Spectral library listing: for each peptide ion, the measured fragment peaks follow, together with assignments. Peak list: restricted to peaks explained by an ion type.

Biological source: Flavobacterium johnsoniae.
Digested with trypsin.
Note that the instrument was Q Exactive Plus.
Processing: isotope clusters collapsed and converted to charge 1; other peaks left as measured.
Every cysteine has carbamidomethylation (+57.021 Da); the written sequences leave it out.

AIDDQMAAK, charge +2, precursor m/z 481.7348
BEGIN PEAKS
86.097/999 (imm. L/I)
157.133/910 (a2)
778.336/560 (y7)
84.081/178 (imm. K-NH3)
185.128/164 (b2)
129.102/158 (y1-H2O)
147.112/141 (y1)
130.086/99 (y1-NH3)
289.186/97 (y3)
101.071/76 (imm. Q)
359.118/75 (int. DDQ)
663.310/55 (y6)
420.227/43 (y4)
218.149/36 (y2)
84.045/34 (imm. Q-NH3)
END PEAKS
Est. probability: 99%

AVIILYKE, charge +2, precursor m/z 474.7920
BEGIN PEAKS
86.097/999 (imm. L/I)
143.118/917 (a2)
276.155/560 (y2)
171.112/540 (b2)
72.081/384 (imm. V)
552.303/354 (y4)
292.164/275 (int. YK)
439.217/275 (y3)
665.386/268 (y5)
778.469/241 (y6)
227.175/237 (int. II)
199.180/236 (int. II-CO)
84.081/174 (imm. K-NH3)
284.195/150 (b3)
340.258/130 (int. IIL)
136.075/120 (imm. Y)
84.045/82 (imm. E-H2O)
148.060/75 (y1)
259.129/63 (y2-NH3)
390.235/58 (int. ILY)
END PEAKS
Est. probability: 99%